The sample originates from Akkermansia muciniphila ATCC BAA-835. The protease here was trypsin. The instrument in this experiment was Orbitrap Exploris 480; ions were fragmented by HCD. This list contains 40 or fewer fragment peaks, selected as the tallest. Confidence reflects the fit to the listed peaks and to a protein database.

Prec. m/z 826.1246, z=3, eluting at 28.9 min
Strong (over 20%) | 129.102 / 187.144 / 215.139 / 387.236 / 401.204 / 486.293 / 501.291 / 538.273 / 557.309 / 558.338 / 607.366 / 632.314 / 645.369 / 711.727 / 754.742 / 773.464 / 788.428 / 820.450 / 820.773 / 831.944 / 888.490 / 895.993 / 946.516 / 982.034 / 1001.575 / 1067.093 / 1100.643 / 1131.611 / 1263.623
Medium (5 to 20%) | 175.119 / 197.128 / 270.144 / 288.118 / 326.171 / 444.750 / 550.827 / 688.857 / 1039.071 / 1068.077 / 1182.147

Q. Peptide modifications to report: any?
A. No, there is none to report.

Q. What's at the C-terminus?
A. R, that is, arginine.

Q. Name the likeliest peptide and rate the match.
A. ITEGIATKGNYDLVLDKSAQALR
Reliability: highly likely, 90%

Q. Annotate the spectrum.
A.
- 175.12: y(1)
- 187.14: a(2)
- 197.13: b(2)-H2O
- 215.14: b(2)
- 288.12: internal TEG
- 326.17: b(3)-H2O
- 387.24: y(7)++
- 401.20: b(4)
- 444.75: y(8)++
- 501.29: y(9)++
- 550.83: y(10)++
- 558.34: y(5)
- 607.37: y(11)++
- 632.31: b(12)++
- 645.37: y(6)
- 688.86: b(13)++
- 711.73: y(20)+++
- 754.74: y(21)+++
- 773.46: y(7)
- 788.43: y(22)+++
- 820.45: precursor-NH3+++
- 831.94: y(15)++
- 888.49: y(8)
- 895.99: y(16)++
- 946.52: y(17)++
- 982.03: y(18)++
- 1001.58: y(9)
- 1067.09: y(20)++
- 1100.64: y(10)
- 1131.61: y(21)++
- 1263.62: b(12)